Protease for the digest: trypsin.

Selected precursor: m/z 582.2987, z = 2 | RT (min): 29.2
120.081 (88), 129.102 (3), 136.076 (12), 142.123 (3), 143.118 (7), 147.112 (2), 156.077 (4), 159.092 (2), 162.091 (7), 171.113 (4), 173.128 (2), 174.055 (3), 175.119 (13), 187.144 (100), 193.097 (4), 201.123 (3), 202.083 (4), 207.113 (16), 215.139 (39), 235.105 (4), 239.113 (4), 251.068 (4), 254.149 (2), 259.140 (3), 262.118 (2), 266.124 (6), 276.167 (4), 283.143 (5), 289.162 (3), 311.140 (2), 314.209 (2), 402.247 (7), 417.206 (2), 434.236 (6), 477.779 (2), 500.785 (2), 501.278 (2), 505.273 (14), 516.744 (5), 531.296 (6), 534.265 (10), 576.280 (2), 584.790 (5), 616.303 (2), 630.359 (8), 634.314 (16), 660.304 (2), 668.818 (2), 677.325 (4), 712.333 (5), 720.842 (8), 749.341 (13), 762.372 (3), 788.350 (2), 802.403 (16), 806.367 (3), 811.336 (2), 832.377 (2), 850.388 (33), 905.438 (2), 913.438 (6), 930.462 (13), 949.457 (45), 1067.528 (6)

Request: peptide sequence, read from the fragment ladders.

Neutral precursor mass: 1162.583 Da, from m/z 582.2987 at charge 2+.

Take water plus a proton (19.018) as the start and read the y series from the C-terminus:
y1 175.119: +156.101 = R
y2 276.167: +101.048 = T
y4 434.236: +158.069 = a mass that would fit A + S, or G + T
y5 505.273: +71.037 = A
y6 634.314: +129.041 = E
y7 749.341: +115.027 = D
y8 850.388: +101.047 = T
y9 949.457: +99.069 = V
Spacing between the final y ion and MH+: 214.13 = a mass that would fit L/I + T

Start at 1.007 (a proton) and follow the b series from the N-terminus:
b2 215.139: +214.132 = a mass that would fit L/I + T
b3 314.209: +99.070 = V

From these steps alone: <214.132>VTDEA<158.069>TR.

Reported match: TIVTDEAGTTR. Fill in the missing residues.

- TI: calculated 214.132, observed 214.132
- GT: calculated 158.069, observed 158.069
Peptide mass: 1162.583 Da (calculated).

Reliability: 0.99
Labelled peaks: int. VT-CO (173.128), y1 (175.119), a2 (187.144), int. VT (201.123), b2 (215.139), y2-NH3 (259.140), y2 (276.167), b3 (314.209), y4-NH3 (417.206), y4 (434.236), y5 (505.273), y6-H2O (616.303), y6 (634.314), y7 (749.341), y8-H2O (832.377), y8 (850.388), y9 (949.457)